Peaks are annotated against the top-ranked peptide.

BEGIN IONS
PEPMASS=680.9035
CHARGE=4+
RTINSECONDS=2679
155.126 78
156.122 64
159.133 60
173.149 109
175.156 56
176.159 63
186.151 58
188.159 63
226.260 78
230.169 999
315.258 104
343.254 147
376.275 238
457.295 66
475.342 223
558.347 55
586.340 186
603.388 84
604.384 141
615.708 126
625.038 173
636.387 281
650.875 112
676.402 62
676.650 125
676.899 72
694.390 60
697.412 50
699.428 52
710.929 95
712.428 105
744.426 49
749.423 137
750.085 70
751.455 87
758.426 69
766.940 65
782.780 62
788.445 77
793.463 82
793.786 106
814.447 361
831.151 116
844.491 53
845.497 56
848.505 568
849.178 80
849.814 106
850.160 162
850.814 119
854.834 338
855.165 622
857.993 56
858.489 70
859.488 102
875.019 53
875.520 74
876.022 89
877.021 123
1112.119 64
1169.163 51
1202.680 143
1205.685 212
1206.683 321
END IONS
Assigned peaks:
ion	m/z
y(1) +K(tmt)	376.28
y(2) +V	475.34
y(3) +E	604.38
y(4) +F	751.46
y(5) +P	848.51
y(6)++ +K(tmt)	603.39
y(8)++ +SQ	710.93
y(10)+++ +K(tmt)E	636.39
y(12)+++ +ID	712.43
y(14)+++ +NE	793.46
b(1) +(tmt)-L	343.25
b(2) +N	457.30
b(3) +E	586.34
b(4) +I	699.43
b(5) +D	814.45
b(7)++ +K(tmt)E	650.88
b(8)++ +S	694.39
b(9)++ +Q	758.43
b(10)+++ +K(tmt)	625.04
b(13)+++ +PFE	749.42
y(9)-NH3++	766.94
a(1)	315.26
a(3)	558.35
precursor-H2O++++	676.40
precursor-NH3++++	676.65
intact tag	230.17
precursor-NH3++++ isotope	676.90
Peptide call: (tmt)-LNEIDK(tmt)ESQK(tmt)PFEVK(tmt)
Estimated probability: 0.99
Theoretical neutral mass: 2719.5932 Da
Cleavages seen: 13 of 14
Protein: Isoform 2 of NADH dehydrogenase [ubiquinone] flavoprotein 3, mitochondrial (NDUFV3, P56181-2)
Species: Homo sapiens
Observed mass: 2719.585 Da

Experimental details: The sample material stems from Homo sapiens. Conditions of this sample: strain: SaOS-2; material: osteosarcoma cells; tmt mix: MST4 overexpression and empty vector control, three replicates each. Digest: trypsin. Fragmentation was carried out by HCD, with Orbitrap Fusion as the instrument.